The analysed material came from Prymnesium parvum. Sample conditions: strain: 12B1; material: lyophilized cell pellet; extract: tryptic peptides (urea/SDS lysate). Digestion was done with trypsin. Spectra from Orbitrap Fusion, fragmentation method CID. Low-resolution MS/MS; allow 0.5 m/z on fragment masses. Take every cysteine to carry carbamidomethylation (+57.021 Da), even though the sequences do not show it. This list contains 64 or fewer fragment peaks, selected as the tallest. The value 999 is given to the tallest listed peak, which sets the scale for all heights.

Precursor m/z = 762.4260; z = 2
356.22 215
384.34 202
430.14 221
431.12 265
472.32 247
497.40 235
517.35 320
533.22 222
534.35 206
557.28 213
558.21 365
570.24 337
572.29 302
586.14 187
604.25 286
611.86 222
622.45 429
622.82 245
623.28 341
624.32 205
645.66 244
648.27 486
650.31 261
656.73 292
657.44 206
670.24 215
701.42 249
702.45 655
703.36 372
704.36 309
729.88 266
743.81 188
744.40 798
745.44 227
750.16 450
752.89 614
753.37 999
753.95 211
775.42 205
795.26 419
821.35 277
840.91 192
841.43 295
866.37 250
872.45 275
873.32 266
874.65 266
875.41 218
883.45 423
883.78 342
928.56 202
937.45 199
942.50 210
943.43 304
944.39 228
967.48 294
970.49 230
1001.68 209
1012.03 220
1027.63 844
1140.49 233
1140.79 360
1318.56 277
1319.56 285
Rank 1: VANVIGSPELLQQR (confidence 90%)
Modifications: none
Formula: C66H114N20O21
Share of listed intensity explained: 20%
Bonds covered: 6 of 13
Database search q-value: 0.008
Protein match: FAD linked oxidase N-terminal domain-containing protein (AB1Y20_000566, A0AB34K6Y3)
Position in protein: 141-154
Organism: Prymnesium parvum
Precursor neutral mass: 1522.837 Da
Peak labels:
- a4, 356.22
- b4, 384.34
- y3, 431.12
- b5, 497.40
- y5, 657.44
- precursor-H2O++, 753.37
- y7, 883.45
- y8, 970.49
- y9, 1027.63
- y10, 1140.79